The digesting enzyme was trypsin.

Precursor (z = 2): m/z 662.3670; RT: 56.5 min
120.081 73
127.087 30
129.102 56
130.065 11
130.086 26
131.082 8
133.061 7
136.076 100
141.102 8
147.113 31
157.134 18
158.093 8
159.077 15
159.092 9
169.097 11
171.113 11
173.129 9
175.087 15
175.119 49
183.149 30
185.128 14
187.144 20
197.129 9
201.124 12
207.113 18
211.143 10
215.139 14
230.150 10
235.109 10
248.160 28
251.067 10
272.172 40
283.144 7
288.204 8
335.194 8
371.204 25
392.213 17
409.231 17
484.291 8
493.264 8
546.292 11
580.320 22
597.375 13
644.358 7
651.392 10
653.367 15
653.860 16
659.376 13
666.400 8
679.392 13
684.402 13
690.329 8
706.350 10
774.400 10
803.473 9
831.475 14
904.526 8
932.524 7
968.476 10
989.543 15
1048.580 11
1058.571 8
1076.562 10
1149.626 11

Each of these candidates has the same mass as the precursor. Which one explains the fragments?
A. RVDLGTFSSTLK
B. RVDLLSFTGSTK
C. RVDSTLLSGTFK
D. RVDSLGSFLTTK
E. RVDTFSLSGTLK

It is B, RVDLLSFTGSTK.

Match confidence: very high, 99%
Peaks accounted for: 120.081: immonium F | 129.102: y1-H2O | 130.086: y1-NH3 | 147.113: y1 | 230.150: y2-H2O | 248.160: y2 | 335.194: y3 | 371.204: b3 | 392.213: y4 | 484.291: b4 | 493.264: y5 | 580.320: b11-H2O(2+) | 597.375: b5 | 653.367: p-H2O(2+) | 653.860: p-NH3(2+) | 666.400: b6-H2O | 684.402: b6 | 803.473: a7 | 831.475: b7 | 904.526: a8 | 932.524: b8 | 989.543: b9 | 1048.580: a10 | 1058.571: b10-H2O | 1076.562: b10 | 1149.626: y11-H2O